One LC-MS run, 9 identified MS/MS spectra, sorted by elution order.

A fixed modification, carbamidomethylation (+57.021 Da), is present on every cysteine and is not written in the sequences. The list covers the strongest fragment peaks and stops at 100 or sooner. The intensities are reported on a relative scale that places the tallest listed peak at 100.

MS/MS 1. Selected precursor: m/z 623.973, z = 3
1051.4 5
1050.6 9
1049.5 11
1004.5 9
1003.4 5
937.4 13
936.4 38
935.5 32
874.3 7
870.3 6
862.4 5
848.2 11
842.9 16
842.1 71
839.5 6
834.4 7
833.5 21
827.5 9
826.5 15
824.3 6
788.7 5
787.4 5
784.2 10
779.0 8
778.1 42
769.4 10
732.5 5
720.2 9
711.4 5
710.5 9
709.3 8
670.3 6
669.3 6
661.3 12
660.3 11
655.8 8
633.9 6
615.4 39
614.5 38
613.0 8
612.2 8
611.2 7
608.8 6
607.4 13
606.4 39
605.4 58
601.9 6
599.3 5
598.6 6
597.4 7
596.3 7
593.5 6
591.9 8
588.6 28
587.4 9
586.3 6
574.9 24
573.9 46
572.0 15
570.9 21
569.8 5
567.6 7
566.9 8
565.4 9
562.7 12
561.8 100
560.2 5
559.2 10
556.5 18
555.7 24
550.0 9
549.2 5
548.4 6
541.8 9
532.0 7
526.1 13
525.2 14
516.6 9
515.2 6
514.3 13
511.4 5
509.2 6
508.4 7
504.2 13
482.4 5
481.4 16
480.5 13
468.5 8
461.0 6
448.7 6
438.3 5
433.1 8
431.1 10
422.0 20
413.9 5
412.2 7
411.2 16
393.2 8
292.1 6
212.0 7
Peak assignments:
- y3 +QQR, 431.1
- y4 +Q, 559.2
- y5 +T, 660.3
- y9++, 541.8
- y11++ +AL, 633.9
- y13++ +CQ, 778.1
- y14++ +Q, 842.1
- y14+++, 561.8
- b7, 787.4
- b11++, 605.4
- b12++ +T, 655.8
- b13++ +Q, 720.2
- b14++ +Q, 784.2
- b15++ +Q, 848.2
First choice: SVQCQALHGDITQQQR at M+1 (prob. 99%)

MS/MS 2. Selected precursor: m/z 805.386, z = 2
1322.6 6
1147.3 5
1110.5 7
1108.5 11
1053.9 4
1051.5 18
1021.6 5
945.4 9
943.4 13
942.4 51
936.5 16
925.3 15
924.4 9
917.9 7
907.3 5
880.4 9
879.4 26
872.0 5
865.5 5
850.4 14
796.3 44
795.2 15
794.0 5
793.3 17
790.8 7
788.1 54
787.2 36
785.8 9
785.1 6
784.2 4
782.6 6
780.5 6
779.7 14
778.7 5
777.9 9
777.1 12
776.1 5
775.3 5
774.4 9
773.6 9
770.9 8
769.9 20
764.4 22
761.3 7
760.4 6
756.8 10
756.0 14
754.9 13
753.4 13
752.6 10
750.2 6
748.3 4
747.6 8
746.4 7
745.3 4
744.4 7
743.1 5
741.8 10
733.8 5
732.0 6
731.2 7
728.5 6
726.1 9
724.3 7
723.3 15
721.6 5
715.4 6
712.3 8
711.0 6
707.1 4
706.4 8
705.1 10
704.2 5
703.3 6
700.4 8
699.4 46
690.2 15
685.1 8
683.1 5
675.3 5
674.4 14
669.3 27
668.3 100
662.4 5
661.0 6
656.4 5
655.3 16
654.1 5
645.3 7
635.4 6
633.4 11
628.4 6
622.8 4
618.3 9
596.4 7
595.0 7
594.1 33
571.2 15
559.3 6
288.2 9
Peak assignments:
- y2 +IR, 288.2
- y5 +PAD, 571.2
- y6 +P, 668.3
- y8 +PN, 879.4
- y9 +G, 936.5
- y10 +N[Deamidated], 1051.5
- y11 +G, 1108.5
- y13++ +CE, 699.4
- y14++ +L, 756.0
- b5, 559.3
- b6 +N[Deamidated], 674.4
- b7 +G, 731.2
- b9 +PN, 942.4
- b13, 1322.6
- y7-H2O, 764.4
- b9-H2O, 924.4
- b9-NH3, 925.3
- a7, 703.3
- precursor-H2O++, 796.3
- y6 isotope, 669.3
- b6 isotope, 675.3
- y8 isotope, 880.4
- b9 isotope, 943.4
First choice: VLCEGN[Deamidated]GPNPPADIR (prob. 99%)

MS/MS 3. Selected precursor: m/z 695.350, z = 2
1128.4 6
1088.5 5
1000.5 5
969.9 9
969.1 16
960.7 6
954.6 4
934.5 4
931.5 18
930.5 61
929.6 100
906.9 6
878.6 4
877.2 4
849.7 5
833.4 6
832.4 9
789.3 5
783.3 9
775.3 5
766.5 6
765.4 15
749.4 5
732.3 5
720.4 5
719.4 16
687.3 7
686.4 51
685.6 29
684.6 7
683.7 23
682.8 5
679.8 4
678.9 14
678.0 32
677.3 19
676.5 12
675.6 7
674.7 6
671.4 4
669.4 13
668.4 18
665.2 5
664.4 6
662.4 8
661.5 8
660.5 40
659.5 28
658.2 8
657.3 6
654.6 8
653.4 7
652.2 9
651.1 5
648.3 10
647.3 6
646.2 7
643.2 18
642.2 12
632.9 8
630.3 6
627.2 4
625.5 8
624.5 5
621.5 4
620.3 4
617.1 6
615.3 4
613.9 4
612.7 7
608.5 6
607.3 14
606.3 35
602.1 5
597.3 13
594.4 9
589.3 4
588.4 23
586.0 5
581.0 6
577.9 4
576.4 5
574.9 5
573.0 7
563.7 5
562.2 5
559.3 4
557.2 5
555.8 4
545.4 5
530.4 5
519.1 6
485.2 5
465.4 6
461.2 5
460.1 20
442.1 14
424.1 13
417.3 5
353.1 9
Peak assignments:
- y5, 519.1
- y6 +S, 606.3
- y7 +I, 719.4
- y8 +L, 832.4
- y9 +P, 929.6
- y10 +A, 1000.5
- b5, 460.1
- b6 +P, 557.2
- b8 +LI, 783.3
- b5-H2O, 442.1
- b7-H2O, 652.2
- b8-H2O, 765.4
- precursor-H2O++, 685.6
- b5 isotope, 461.2
- y6 isotope, 607.3
- y7 isotope, 720.4
- b8-H2O isotope, 766.5
- y8 isotope, 833.4
- y9 isotope, 930.5
First choice: EGDSAPLISDSLGK at M+1 (prob. 99%)

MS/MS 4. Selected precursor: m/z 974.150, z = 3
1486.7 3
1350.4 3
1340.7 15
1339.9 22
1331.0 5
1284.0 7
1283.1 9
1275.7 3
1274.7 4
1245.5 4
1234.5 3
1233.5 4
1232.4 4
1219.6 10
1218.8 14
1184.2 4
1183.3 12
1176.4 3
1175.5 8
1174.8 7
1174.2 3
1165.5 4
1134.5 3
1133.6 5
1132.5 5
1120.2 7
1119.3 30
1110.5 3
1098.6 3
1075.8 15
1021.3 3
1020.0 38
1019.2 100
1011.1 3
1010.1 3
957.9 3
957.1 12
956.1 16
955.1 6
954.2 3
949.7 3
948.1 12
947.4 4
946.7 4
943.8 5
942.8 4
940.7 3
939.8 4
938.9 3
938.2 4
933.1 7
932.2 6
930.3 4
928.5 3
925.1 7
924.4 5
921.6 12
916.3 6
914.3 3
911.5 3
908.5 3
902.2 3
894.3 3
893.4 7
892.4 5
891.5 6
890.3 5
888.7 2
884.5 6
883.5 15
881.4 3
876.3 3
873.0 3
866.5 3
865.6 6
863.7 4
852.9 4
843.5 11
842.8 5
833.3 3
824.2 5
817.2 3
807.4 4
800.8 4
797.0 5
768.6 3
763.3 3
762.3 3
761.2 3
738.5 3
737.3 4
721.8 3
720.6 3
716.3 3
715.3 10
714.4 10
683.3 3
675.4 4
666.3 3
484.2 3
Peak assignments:
- y7, 807.4
- y11, 1175.5
- y14 +PDV, 1486.7
- y19++, 1019.2
- y20++ +I, 1075.8
- y21++ +S, 1119.3
- y22++ +Q, 1183.3
- y23++ +A, 1218.8
- y24++ +E, 1283.1
- y25++ +L, 1339.9
- b4, 484.2
- b6 +AQ, 683.3
- b8 +SI, 883.5
- b17++, 921.6
- b8 isotope, 884.5
- y11 isotope, 1176.4
First choice: LQLEAQSIPNTTHPDVPVGDEESSVTR at M+1 (prob. 90%)

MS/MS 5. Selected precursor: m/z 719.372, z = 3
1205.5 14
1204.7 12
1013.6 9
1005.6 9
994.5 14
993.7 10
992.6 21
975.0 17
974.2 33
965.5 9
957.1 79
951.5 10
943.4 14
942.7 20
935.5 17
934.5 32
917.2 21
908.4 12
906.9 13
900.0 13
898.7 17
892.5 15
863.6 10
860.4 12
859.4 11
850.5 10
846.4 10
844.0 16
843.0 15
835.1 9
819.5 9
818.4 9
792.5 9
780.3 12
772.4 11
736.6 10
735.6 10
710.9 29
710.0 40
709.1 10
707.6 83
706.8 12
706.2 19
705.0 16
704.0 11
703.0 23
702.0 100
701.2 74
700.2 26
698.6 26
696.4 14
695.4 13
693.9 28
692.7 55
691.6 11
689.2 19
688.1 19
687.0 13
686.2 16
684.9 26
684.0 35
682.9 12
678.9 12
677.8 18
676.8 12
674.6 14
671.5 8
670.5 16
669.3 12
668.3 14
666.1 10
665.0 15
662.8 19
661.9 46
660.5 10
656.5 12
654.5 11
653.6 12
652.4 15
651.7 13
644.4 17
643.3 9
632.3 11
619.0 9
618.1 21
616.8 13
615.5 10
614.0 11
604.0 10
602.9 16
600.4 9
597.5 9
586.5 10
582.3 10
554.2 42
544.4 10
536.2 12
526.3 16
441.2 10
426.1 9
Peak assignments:
- y6, 780.3
- y8 +TL, 994.5
- y9++ +I, 554.2
- y10 +P, 1204.7
- y10++, 602.9
- y11++ +V, 652.4
- y17++, 974.2
- b9, 951.5
- b15++, 819.5
- b17++ +DD, 934.5
First choice: AHGEETVKVPITLDFDDIR at M+1 (prob. 98%)

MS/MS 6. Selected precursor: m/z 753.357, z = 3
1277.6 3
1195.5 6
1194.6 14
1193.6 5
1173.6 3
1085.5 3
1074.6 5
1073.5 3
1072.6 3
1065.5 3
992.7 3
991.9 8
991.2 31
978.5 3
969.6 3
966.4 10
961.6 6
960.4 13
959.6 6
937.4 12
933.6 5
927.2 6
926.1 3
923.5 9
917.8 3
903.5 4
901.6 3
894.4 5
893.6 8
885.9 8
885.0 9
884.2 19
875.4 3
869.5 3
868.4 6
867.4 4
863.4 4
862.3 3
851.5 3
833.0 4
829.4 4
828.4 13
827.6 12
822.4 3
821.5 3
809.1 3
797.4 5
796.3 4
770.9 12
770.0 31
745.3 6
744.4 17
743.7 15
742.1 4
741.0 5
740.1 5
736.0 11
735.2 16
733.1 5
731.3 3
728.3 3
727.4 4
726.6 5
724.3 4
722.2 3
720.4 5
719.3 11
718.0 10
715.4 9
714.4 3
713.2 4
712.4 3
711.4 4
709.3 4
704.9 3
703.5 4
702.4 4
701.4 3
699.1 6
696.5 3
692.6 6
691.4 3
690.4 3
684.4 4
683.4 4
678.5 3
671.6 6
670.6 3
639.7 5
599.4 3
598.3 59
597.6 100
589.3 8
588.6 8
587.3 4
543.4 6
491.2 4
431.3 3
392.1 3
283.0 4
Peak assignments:
- y7, 828.4
- y13++, 770.0
- y14++ +D, 827.6
- y15++ +L, 884.2
- y17++ +DV, 991.2
- b3 +FED, 392.1
- b4 +V, 491.2
- b6 +LD, 719.3
- b12++, 715.4
- b6 isotope, 720.4
- y7 isotope, 829.4
First choice: FEDVLDPGCHCVPWIIGSR at M+1 (prob. 99%)

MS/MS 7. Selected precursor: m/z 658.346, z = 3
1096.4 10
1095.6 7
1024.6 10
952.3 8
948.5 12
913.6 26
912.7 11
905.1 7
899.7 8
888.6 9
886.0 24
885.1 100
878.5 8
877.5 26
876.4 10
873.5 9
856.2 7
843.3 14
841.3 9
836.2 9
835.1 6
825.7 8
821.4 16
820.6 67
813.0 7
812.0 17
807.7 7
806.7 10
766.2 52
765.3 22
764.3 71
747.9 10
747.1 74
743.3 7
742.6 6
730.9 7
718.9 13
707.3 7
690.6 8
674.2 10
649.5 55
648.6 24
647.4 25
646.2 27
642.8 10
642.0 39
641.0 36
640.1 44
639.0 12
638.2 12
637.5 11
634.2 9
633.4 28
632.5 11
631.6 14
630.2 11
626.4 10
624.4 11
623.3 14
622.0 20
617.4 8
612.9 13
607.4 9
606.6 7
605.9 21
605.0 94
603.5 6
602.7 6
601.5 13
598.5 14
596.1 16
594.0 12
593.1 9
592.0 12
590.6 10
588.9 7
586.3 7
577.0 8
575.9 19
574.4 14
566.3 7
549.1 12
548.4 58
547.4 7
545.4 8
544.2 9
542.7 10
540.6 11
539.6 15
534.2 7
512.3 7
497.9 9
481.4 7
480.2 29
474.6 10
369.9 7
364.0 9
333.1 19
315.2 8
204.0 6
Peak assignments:
- y2 +GK, 204.0
- y3 +E, 333.1
- y4 +F, 480.2
- y6 +NL, 707.3
- y7 +G, 764.3
- y8 +L, 877.5
- y9 +F, 1024.6
- b8, 948.5
- b9 +F, 1095.6
- b9++, 548.4
- b10++ +L, 605.0
- b11++ +G, 633.4
- b13++ +NL, 747.1
- b14++ +F, 820.6
- b15++ +E, 885.1
- b16++ +G, 913.6
- y3-H2O, 315.2
- y12++ or b12++, 690.6
- y7 isotope, 765.3
- y8 isotope, 878.5
First choice: HTPEQLELFLGNLFEGK at M+1 (prob. 99%)

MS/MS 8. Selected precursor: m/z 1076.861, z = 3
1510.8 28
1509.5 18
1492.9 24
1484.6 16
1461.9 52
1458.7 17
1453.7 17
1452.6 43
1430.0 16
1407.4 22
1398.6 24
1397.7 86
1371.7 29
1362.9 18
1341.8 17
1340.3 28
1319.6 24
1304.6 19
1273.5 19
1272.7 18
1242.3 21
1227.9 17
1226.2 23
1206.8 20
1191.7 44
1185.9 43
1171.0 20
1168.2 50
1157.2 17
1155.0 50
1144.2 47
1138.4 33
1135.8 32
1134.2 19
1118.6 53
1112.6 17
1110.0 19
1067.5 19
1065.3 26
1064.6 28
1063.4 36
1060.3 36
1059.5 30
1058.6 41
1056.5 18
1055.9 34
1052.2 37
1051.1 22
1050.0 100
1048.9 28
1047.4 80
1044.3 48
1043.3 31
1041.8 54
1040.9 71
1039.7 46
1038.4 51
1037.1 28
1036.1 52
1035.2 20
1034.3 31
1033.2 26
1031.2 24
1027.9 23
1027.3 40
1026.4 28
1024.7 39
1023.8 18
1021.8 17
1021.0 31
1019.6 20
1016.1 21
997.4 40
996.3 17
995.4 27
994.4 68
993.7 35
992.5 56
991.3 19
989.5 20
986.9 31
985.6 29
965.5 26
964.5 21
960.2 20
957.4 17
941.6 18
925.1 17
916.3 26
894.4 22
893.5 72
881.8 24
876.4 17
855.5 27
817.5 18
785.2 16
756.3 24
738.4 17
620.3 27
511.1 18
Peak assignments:
- y5, 620.3
- y7 +CL, 893.5
- y8 +V, 992.5
- y9 +A, 1063.4
- y12 +LDA, 1362.9
- y20++, 1050.0
- b13, 1452.6
- b20++, 1047.4
- b22++ +AA, 1118.6
- b23++ +V, 1168.2
- b25++ +CL, 1304.6
- b28-H2O++, 1461.9
- y7-NH3 or b17++, 876.4
- y7 isotope, 894.4
- y8 isotope, 993.7
- y9 isotope, 1064.6
- b13 isotope, 1453.7
First choice: IGVPANEQCCPLLGGLADLDAAVCLCTAIR at M+1 (prob. 85%); or IGVPANEECCPLLGGLADLDAAVCLCTAIR (prob. 5%)

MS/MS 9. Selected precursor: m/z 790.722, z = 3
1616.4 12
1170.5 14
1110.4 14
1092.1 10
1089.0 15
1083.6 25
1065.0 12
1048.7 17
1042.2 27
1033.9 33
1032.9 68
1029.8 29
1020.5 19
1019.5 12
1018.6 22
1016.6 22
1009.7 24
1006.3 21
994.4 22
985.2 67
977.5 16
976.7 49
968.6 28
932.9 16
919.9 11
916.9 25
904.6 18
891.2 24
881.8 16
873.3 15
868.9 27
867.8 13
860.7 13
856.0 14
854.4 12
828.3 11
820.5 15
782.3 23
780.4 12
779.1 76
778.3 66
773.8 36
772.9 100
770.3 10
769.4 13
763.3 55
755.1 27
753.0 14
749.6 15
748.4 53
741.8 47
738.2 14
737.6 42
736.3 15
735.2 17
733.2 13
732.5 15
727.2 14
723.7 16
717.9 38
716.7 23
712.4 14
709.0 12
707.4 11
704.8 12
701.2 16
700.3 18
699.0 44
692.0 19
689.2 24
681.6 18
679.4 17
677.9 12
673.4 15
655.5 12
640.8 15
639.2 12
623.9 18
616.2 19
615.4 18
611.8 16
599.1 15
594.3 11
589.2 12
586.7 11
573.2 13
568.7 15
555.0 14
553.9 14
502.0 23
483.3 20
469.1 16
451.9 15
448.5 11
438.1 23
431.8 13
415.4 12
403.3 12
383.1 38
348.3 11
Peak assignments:
- y7, 589.2
- y12, 994.4
- y16++, 699.0
- y17++ +Q, 763.3
- y19++ +VI, 868.9
- y21++ +MT, 985.2
- y23++ +TI, 1092.1
- b7, 732.5
- b18++, 891.2
- b6-H2O, 615.4
First choice: DATIMTVIQTLMGGGGSFSSGGPGK at M+1 (prob. 99%)

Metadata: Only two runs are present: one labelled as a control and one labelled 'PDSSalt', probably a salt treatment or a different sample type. Digestion protease: trypsin. Fragmentation | CID. The fragment scans are low resolution (about ±0.5 m/z).